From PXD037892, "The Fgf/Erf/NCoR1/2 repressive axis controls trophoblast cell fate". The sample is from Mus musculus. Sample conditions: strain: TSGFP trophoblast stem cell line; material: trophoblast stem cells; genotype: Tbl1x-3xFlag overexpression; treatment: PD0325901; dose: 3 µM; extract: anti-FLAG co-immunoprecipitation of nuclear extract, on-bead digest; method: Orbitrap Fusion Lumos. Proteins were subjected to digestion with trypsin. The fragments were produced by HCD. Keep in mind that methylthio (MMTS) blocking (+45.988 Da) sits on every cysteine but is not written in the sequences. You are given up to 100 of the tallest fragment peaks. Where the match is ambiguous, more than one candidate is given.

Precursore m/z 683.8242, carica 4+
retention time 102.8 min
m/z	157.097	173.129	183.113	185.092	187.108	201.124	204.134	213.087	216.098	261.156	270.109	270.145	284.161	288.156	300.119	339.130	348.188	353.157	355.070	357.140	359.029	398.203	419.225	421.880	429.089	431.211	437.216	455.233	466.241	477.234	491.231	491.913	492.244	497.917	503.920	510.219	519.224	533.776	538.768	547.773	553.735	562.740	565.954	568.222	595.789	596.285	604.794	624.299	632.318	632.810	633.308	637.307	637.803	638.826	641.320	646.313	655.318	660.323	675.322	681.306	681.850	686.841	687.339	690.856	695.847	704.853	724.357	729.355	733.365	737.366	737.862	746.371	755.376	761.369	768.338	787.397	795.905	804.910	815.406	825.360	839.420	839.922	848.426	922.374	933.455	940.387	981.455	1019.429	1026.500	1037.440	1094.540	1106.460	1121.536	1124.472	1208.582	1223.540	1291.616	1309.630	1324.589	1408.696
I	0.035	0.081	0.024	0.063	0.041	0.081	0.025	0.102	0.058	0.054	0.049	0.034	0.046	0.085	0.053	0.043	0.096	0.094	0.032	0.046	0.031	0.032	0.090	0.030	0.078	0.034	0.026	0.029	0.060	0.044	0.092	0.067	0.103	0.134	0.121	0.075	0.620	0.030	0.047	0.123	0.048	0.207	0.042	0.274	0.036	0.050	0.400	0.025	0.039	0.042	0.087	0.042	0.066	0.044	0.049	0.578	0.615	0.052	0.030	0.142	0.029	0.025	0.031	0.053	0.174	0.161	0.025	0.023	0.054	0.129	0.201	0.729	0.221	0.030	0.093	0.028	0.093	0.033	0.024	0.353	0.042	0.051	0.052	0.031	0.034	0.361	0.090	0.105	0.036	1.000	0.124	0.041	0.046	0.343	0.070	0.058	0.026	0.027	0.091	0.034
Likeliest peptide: TNHIGHTGYLNTVTVSPDGSLCASGGK (confidence 99%)
Modified residues: only the fixed ones | Theoretical neutral mass: 2731.2694 Da | Precursor mass error: -0.6 ppm | Source protein: Small ribosomal subunit protein RACK1 (Rack1, P68040) | Location: 186-212 | Organism: Mus musculus | Observed mass: 2731.268 Da
Peak identities: y(11) (1037.440); b(14)-H2O++ (746.371); y(11)++ (519.224); b(12)++ (655.318); b(12)-H2O++ (646.313); b(11)++ (604.794); y(10) (940.387); y(9) (825.360); y(12) (1124.472); y(6) (568.222); b(14)++ (755.376); y(12)++ (562.740); b(13)-H2O++ (695.847); b(13)++ (704.853); y(7) (681.306); b(10) (1094.540); b(10)++ (547.773); b(14)+++ (503.920); y(11)-H2O (1019.429); int YLNT (492.244); int PD (213.087); y(4) (348.188); b(3) (353.157); b(15)-H2O++ (795.905); y(8) (768.338); b(9)++ (491.231); y(14) (1324.589); y(5) (419.225); b(9) (981.455); int TVS (288.156); int TV (201.124); int TV-CO (173.129); y(11)-H2O++ (510.219); b(11) (1208.582); int SP (185.092); b(4) (466.241); b(2) (216.098); y(13) (1223.540); y(3) (261.156); int SPD (300.119); b(6) (660.323); b(16)++ (848.426); b(16)-NH3++ (839.922); b(11)-NH3++ (596.285); int PDG (270.109); y(12)-H2O++ (553.735); b(10)-H2O++ (538.768); int SPDG (357.140); int VSP (284.161); b(16)+++ (565.954); b(16)-H2O++ (839.420); y(12)-H2O (1106.460); y(2)-NH3 (187.108); b(11)-H2O++ (595.789); b(20)++ (1026.500); int SP-CO (157.097); int TVS-H2O (270.145); b(13) (1408.696); b(15)++ (804.910); y(10)-H2O (922.374); b(7) (761.369); b(12) (1309.630); b(12)-H2O (1291.616); b(12)+++ (437.216); y(2) (204.134); int TV-H2O (183.113)